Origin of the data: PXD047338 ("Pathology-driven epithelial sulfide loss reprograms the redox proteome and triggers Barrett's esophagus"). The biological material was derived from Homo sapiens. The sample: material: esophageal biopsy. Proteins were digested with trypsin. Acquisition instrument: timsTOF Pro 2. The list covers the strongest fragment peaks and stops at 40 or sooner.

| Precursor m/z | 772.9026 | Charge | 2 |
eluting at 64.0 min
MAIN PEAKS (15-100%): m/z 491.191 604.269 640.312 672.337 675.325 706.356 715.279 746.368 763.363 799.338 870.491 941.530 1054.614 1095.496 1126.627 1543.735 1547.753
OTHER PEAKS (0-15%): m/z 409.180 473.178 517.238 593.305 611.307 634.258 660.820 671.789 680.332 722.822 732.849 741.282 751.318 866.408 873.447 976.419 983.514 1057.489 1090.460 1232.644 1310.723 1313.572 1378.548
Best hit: SM[Oxidation]GGAAIAPPTSLVEK, probability 0.90
Modifications: oxidation on M2
Formula: C66H113N17O23S
Calculated mass: 1543.7916 Da
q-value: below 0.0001
Protein match: Splicing factor 45 (RBM17, Q96I25)
Position in protein: 169-184
Residues the ladder does not order: S1-M2, G3-A6, P9-S12, L13-K16
Peak assignments: y(8) at 870.491; y(9) at 941.530; y(10) at 1054.614; y(14) at 1310.723; b(6) at 491.191; b(7) at 604.269; b(8) at 675.325; b(12) at 1057.489; b(6)-H2O at 473.178